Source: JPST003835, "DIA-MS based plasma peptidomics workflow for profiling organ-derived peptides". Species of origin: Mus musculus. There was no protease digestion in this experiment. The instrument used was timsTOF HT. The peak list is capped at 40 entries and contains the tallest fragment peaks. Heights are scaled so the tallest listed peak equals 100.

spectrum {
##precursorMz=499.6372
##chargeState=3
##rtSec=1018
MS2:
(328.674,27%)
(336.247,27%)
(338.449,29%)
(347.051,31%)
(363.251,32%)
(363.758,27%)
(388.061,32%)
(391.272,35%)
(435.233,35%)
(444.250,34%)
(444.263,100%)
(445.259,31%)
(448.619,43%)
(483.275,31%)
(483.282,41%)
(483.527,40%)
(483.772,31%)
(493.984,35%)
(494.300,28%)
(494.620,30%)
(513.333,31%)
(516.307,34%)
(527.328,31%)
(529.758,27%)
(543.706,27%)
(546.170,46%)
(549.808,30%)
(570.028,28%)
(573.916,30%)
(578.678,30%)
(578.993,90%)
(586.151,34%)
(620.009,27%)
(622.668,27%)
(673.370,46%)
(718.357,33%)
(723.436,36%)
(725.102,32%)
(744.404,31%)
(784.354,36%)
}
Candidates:
1) KRLLELATQPART (very likely)
Molecular formula: C65H117N21O19
Calculated mass: 1495.8835 Da
Precursor error: +4.2 ppm
Explained intensity: 16%
Cleavages seen: 3 of 12
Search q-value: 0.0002
From protein: Transmembrane protein 192 (Tmem192, Q9CXT7)
Residues: 254-266
Neutral mass: 1495.890 Da
Fragment assignments: 328.674 y6-NH3 2+ | 444.263 y4 | 527.328 b9 2+ | 673.370 y6 | 744.404 y7